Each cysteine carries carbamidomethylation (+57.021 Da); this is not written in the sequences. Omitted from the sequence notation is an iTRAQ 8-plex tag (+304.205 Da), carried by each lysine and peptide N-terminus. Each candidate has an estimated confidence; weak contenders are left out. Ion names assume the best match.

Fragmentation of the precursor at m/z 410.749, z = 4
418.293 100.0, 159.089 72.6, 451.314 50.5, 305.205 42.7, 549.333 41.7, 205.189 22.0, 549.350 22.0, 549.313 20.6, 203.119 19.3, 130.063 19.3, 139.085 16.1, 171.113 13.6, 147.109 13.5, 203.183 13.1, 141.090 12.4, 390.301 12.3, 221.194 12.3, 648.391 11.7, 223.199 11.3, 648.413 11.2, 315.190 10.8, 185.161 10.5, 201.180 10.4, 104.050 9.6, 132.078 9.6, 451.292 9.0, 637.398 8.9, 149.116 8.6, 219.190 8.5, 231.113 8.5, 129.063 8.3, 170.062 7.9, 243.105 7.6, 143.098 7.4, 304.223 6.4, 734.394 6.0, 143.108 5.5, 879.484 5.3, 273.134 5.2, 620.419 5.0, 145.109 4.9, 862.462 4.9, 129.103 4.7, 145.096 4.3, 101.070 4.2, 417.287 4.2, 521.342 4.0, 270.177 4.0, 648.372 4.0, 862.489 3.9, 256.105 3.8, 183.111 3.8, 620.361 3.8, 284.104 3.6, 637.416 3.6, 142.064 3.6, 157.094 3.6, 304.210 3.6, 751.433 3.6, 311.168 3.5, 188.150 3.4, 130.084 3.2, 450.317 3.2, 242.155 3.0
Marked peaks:
451.314	y1+
637.398	y2+
751.433	y3+
879.484	y5+
418.293	b1+
549.333	b2+
620.361	y2-NH3+
862.462	y5-NH3+
390.301	a1+
521.342	a2+
171.113	internal-LG
203.119	internal-MV-CO
231.113	internal-MV
243.105	internal-GAN
270.177	internal-VLG
104.050	imm M
159.089	imm W
Call: IMVLGANWK [secure, 99%]
Molecular formula: C62[13C]14H126N18[15N]2O17S; Calculated mass: 1638.9741 Da; Explained intensity: 47%; Bond coverage: 6 of 8; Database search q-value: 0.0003; Species: Felis catus; Observed mass: 1638.967 Da

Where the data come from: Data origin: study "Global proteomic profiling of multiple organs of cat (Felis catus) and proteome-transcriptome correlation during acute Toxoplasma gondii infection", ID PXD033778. The material is from Felis catus. Sample conditions: time: 7 days post-infection. Protein cleavage by trypsin. Instrument = TripleTOF 5600.